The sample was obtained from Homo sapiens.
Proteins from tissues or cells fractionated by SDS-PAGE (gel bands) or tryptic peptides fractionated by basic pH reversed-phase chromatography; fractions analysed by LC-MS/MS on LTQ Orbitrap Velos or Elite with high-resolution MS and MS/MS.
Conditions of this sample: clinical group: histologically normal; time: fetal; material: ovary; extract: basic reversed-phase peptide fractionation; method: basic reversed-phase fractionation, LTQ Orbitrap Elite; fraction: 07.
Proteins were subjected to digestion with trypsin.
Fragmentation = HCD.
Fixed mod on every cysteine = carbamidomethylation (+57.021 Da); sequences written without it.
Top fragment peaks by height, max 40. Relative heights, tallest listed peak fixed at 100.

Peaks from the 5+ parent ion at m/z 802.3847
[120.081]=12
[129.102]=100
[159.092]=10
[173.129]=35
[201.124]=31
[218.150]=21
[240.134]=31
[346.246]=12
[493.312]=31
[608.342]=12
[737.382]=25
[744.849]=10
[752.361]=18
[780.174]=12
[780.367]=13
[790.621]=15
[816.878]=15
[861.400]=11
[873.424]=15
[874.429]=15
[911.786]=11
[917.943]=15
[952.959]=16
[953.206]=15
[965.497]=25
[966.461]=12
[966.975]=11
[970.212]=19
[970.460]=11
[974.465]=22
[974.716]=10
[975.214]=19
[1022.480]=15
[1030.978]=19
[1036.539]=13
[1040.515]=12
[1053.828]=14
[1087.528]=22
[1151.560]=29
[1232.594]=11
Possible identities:
  LSSEDKETMEKAVEEKIEWLESHQDADIEDFKAK (prob. 90%)
Matched intensity: 65%
Backbone bonds with an ion: 15 of 33
Neutral mass: 4006.887 Da
Ions assigned: 218.150 [y2], 346.246 [y3], 493.312 [y4], 608.342 [y5], 737.382 [y6], 965.497 [y8], 1036.539 [y9], 1151.560 [y10], 752.361 [y13 2+], 816.878 [y14 2+], 873.424 [y15 2+], 966.461 [y16 2+], 1030.978 [y17 2+], 1087.528 [y18 2+], 201.124 [b2], 917.943 [b16 2+], 129.102 [y1-H2O], 1022.480 [y17-NH3 2+], 780.367 [b14-H2O 2+], 173.129 [a2], 120.081 [imm. F], 159.092 [imm. W]